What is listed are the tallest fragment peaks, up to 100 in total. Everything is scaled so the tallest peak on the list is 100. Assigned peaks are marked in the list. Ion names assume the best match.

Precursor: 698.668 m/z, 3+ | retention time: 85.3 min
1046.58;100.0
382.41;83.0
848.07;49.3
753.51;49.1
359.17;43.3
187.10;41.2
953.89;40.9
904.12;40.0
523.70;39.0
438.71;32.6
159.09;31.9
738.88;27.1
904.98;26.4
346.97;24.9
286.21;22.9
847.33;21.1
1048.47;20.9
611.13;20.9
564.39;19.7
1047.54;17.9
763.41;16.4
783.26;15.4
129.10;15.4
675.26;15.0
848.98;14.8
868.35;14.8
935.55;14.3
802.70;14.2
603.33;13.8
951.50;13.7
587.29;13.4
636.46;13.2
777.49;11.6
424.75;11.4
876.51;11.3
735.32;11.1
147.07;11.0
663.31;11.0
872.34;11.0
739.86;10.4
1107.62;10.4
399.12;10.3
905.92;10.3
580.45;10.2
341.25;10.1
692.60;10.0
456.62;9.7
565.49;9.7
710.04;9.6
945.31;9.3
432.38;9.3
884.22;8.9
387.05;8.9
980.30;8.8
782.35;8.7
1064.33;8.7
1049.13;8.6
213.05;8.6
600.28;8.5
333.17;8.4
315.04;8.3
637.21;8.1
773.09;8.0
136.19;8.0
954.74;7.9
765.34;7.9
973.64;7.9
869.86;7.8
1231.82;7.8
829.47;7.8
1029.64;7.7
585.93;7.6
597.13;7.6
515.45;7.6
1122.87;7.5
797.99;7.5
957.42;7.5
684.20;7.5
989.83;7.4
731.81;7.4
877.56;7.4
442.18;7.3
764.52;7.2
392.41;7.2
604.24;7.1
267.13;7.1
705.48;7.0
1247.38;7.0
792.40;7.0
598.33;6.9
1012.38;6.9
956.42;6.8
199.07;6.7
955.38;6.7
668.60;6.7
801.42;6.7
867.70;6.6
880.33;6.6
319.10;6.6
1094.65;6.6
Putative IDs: unidentified
Observed mass: 2092.982 Da

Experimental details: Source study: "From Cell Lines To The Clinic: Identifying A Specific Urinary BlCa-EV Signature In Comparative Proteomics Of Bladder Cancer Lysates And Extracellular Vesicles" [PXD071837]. Sample species: Homo sapiens. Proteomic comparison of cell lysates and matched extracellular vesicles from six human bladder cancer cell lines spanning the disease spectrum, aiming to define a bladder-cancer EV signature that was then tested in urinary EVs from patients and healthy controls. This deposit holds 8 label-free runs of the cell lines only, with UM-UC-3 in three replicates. Cleavage enzyme: trypsin. Recorded with HCD fragmentation (instrument: Orbitrap Eclipse). Fragments were measured at unit resolution, so match them within 0.5 m/z.